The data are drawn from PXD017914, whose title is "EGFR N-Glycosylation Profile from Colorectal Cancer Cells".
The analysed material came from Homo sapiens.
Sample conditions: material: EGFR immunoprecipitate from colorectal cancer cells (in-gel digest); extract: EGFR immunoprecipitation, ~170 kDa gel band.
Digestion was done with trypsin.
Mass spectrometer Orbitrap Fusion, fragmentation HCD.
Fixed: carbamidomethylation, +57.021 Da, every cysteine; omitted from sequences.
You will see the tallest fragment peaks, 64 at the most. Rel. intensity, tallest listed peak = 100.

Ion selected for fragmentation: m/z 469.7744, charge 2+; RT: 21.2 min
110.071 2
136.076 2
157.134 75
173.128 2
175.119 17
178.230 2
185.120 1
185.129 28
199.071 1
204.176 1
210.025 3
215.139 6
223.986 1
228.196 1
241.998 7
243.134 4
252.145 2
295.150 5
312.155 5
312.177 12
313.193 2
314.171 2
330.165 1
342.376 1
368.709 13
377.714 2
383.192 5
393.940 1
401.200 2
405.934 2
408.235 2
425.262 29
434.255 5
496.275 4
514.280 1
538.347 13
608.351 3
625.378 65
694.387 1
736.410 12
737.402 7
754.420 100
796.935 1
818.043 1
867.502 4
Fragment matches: 175.119 y1, 312.177 y2, 425.262 y3, 538.347 y4, 625.378 y5, 313.193 y5++, 754.420 y6, 377.714 y6++, 867.502 y7, 434.255 y7++, 185.129 b2, 314.171 b3, 401.200 b4, 295.150 y2-NH3, 408.235 y3-NH3, 608.351 y5-NH3, 736.410 y6-H2O, 368.709 y6-H2O++, 383.192 b4-H2O, 496.275 b5-H2O, 157.134 a2, 215.139 internal-LE-CO, 243.134 internal-LE, 312.155 internal-LES-H2O, 330.165 internal-LES, 110.071 Imm-H
Putative peptide: ALESILHR, 99%
Chemical formula: C41H71N13O12
Monoisotopic mass: 937.5345 Da
Cleavages seen: 7 of 7
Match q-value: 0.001
Source protein: Epidermal growth factor receptor (EGFR, P00533)
Protein positions: 882-889
Measured neutral mass: 937.534 Da
Residues whose order the peaks leave open: none